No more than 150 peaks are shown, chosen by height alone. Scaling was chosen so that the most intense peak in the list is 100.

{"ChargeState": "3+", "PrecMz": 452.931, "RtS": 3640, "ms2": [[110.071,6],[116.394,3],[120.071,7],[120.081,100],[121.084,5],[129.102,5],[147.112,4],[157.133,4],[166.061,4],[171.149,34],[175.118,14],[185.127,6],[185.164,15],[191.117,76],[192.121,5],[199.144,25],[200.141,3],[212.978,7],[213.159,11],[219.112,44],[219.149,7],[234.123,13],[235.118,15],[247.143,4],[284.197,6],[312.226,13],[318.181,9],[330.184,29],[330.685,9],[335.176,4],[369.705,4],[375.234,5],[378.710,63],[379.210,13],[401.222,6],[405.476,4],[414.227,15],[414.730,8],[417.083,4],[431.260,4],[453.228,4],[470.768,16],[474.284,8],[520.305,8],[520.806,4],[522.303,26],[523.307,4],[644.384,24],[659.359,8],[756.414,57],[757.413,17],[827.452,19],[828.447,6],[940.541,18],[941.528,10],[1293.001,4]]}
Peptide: AFVVLAPHFLSR
How sure: very high, 99%
Competing matches: none in contention
Formula: C66H101N17O14
Monoisotopic mass: 1355.7714 Da
Share of listed intensity explained: 86%
Precursor neutral mass: 1355.771 Da
Residues whose order the peaks leave open: A1-F2, L10-S11
Peak identities: [(175.118, "y1"), (375.234, "y3"), (522.303, "y4"), (659.359, "y5"), (330.184, "y5^2"), (756.414, "y6"), (378.710, "y6^2"), (827.452, "y7"), (414.227, "y7^2"), (940.541, "y8"), (470.768, "y8^2"), (520.305, "y9^2"), (219.112, "b2"), (318.181, "b3"), (369.705, "y6-H2O^2"), (191.117, "a2"), (157.133, "int LA-CO"), (171.149, "int VV-CO"), (185.127, "int LA"), (185.164, "int VL-CO"), (199.144, "int VV"), (213.159, "int VL"), (219.149, "int FV-CO"), (235.118, "int PH"), (247.143, "int FV"), (284.197, "int VLA"), (312.226, "int VVL"), (110.071, "Imm-H"), (120.081, "Imm-F"), (121.084, "Imm-F isotope"), (192.121, "a2 isotope"), (330.685, "y5^2 isotope"), (379.210, "y6^2 isotope"), (414.730, "y7^2 isotope"), (520.806, "y9^2 isotope"), (523.307, "y4 isotope"), (757.413, "y6 isotope"), (828.447, "y7 isotope")]

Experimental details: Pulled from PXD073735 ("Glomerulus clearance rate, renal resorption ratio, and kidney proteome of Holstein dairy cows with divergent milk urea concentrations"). Source species: Bos taurus. Sample conditions: strain: German Holstein; material: kidney cortex and medulla; medium: total mixed ration, 15% crude protein. Proteins were digested with trypsin. Source instrument: Q Exactive HF.